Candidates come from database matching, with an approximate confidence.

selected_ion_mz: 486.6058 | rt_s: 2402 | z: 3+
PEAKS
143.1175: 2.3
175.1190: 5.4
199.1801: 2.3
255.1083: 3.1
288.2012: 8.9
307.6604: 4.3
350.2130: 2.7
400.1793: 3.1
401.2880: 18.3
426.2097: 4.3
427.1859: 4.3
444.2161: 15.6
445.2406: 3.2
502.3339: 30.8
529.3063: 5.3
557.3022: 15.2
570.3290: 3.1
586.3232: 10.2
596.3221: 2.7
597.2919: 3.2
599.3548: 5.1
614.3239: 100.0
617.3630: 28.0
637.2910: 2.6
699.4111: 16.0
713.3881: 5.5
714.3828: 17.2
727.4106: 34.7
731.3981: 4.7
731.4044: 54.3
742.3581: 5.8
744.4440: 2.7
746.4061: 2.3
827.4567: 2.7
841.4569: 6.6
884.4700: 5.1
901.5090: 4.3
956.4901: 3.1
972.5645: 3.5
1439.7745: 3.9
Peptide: DRATLGINDTLIR
Conf.: near certain
Formula: C61H108N20O21
Error: -2.9 ppm
Bond coverage: 9 of 12
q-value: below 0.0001
Order taken from the database: D1-T4
Marked peaks: 175.12 = y1 +R, 288.20 = y2 +I, 401.29 = y3 +L, 502.33 = y4 +T, 617.36 = y5 +D, 731.40 = y6 +N, 901.51 = y8 +GI, 444.22 = b4, 557.30 = b5 +L, 614.32 = b6 +G, 307.66 = b6++, 727.41 = b7 +I, 841.46 = b8 +N, 956.49 = b9 +D, 599.35 = y5-H2O, 713.39 = y6-H2O, 714.38 = y6-NH3, 827.46 = y7-NH3, 884.47 = y8-NH3, 255.11 = b2-NH3, 426.21 = b4-H2O, 427.19 = b4-NH3, 596.32 = b6-H2O, 597.29 = b6-NH3, 529.31 = a5, 699.41 = a7, 400.18 = internal GIND

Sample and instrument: The digest was prepared with trypsin.